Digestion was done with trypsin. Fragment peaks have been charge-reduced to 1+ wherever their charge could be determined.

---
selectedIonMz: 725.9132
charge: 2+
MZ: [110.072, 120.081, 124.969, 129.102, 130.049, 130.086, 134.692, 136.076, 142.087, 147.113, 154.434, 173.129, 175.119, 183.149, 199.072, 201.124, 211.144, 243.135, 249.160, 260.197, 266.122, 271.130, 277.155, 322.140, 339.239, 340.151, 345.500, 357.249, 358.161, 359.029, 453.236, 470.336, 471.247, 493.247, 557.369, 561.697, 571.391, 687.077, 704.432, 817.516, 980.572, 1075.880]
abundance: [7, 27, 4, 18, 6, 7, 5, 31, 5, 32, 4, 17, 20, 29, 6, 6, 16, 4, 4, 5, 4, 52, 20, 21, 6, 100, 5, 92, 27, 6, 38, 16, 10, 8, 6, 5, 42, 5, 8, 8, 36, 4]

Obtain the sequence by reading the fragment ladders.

At charge 2+, a precursor m/z of 725.9132 gives a neutral mass of 1449.812 Da.

With water plus a proton (19.018) as the starting point, the y ladder from the C-terminus reads:
y1 147.113: +128.095 = K
y2 260.197: +113.084 = L/I
y3 357.249: +97.052 = P
y4 470.336: +113.087 = L/I
y5 557.369: +87.033 = S
y6 704.432: +147.063 = F
y7 817.516: +113.084 = L/I
y8 980.572: +163.056 = Y
Whole peptide (MH+) minus the last y ion: 470.25 = residues left unassigned

From a start of one proton (1.007), the b ions read from the N-terminal end:
b1 142.087: +141.080 = L/I with the terminal +27.99
b2 271.130: +129.043 = E
b3 358.161: +87.031 = S
b4 471.247: +113.086 = L/I

We match the spectrum to [Formyl]-LESIYLFSLPIK, calculated mass 1449.812 Da. The steps do not tell L from I, so the letters chosen there are not shown by the ladders.

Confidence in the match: 90%
Peak annotations: {"120.081": "Imm-F", "129.102": "y1-H2O", "130.086": "y1-NH3", "136.076": "Imm-Y", "142.087": "b1", "147.113": "y1", "173.129": "internal SI-CO", "183.149": "internal LP-CO", "201.124": "internal SI", "211.144": "internal LP", "243.135": "a2", "249.160": "internal IY-CO", "260.197": "y2", "271.130": "b2", "277.155": "internal IY", "339.239": "y3-H2O", "340.151": "b3-H2O", "357.249": "y3", "358.161": "b3", "453.236": "b4-H2O", "470.336": "y4", "471.247": "b4", "557.369": "y5", "704.432": "y6", "817.516": "y7", "980.572": "y8"}